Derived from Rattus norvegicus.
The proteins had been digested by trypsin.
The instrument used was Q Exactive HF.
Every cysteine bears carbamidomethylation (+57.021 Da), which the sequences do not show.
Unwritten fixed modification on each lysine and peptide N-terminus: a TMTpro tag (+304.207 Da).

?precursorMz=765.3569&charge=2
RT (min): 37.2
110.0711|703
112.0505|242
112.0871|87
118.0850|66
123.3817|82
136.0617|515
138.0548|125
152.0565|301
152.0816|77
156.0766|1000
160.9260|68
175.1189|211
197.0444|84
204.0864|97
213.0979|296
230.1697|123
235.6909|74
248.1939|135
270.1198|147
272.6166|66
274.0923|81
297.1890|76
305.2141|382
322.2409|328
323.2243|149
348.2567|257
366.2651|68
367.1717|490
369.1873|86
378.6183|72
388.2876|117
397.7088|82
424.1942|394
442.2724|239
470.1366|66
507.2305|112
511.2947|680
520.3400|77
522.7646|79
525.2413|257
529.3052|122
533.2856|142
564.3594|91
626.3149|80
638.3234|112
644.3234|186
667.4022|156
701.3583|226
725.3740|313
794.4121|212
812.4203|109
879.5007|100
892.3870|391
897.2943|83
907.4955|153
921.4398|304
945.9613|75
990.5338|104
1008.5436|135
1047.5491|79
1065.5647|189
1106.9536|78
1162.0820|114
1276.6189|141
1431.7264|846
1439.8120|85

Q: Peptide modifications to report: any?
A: Yes. Modification list: phosphorylation on S2.

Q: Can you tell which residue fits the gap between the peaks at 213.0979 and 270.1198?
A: With a residue mass of 57.0215, glycine (G) matches the gap of 57.0219.

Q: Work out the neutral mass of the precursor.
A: From (m/z − 1.00728) × 2 we get 1528.699 Da.

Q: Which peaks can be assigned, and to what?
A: 156.0766 -> y1+ +H, 213.0979 -> y2+ +G, 270.1198 -> y3+ +G, 367.1717 -> y4+ +P, 424.1942 -> y5+ +G, 525.2413 -> y6+ +T, 638.3234 -> y7+ +I, 921.4398 -> y10+ +PGE, 442.2724 -> b1+ +H, 892.3870 -> b5+, 507.2305 -> y6-H2O+, 511.2947 -> b2-H3PO4+, 794.4121 -> b5-H3PO4+, 907.4955 -> b6-H3PO4+, 1008.5436 -> b7-H3PO4+, 1065.5647 -> b8-H3PO4+, 533.2856 -> b8-H3PO4++, 110.0711 -> immonium H, 305.2141 -> cleaved tag

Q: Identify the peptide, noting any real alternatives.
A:
1) HS(ph)PGEITGPGGH (prob. 99%)

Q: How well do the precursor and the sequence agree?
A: Theoretical m/z = 765.3571, thus error = -0.2 ppm.

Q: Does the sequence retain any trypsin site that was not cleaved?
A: No.

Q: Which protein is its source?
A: Microtubule-associated protein 1A (Map1a, P34926), residues 1279 to 1290; it is shared, with other genes numbering 2.

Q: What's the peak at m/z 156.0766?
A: The peak at m/z 156.0766 belongs to y1+, i.e. the last residue (H), charge 1+.